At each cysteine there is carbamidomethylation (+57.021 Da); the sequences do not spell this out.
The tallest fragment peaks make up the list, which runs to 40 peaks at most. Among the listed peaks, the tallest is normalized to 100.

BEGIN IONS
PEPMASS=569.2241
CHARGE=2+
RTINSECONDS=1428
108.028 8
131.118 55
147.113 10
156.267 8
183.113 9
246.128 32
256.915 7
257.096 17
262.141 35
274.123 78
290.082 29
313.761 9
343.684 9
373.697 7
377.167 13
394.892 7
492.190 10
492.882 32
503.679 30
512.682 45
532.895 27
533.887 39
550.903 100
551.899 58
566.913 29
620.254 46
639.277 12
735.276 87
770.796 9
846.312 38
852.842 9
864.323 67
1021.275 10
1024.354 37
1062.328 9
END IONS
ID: ICEN[Deamidated]GADDDK 99%
Calculated mass: 1136.4292 Da | Explained intensity: 54% | Backbone bonds with an ion: 8 of 9 | Source protein: Uncharacterized protein C6orf132 (C6orf132, Q5T0Z8) | Protein's organism: Homo sapiens | Measured neutral mass: 1136.434 Da | Residues whose order the peaks leave open: G5-A6
Annotation: 147.11 is y1+, 262.14 is y2+, 377.17 is y3+, 492.19 is y4+, 620.25 is y6+, 735.28 is y7+, 864.32 is y8+, 1024.35 is y9+, 512.68 is y9++, 274.12 is b2+, 846.31 is y8-H2O+, 503.68 is y9-H2O++, 246.13 is a2+, 290.08 is internal-CE

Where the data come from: The origin of the sample is Homo sapiens. Conditions of this sample: material: colorectal tissue, microdissected cells (FFPE); clinical group: adenoma. Enzyme: trypsin. Fragmentation was carried out by HCD.